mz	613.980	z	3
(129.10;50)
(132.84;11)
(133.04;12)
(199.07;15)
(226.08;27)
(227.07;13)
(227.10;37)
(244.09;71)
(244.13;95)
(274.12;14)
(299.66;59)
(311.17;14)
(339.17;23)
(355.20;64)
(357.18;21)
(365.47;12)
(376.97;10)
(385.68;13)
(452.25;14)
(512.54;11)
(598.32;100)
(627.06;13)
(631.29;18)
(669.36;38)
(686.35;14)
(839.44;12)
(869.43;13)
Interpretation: ENLLC[Carbamidomethyl]KVNEAAPEKPQ
Certainty: 90%
Elemental formula: C78H130N22O27S
Matched intensity: 77%
Bonds covered: 6 of 15
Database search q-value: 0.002
Order not shown by the fragments: E1-N2, L4-N8, E9-A10, P12-K14, P15-Q16
Fragment ions:
  133.04 immonium C(cam)
  226.08 b2-H2O
  227.07 b2-NH3
  227.10 y2-NH3
  244.09 b2
  244.13 y2
  274.12 LC[Carbamidomethyl] internal
  299.66 y5++
  339.17 b3-H2O
  355.20 y3-NH3
  357.18 b3
  452.25 b4-H2O
  598.32 y5
  669.36 y6
  839.44 b7-H2O
  869.43 y8

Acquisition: For digestion, Asp-N was used. Spectra from Orbitrap Exploris 480, fragmentation method HCD.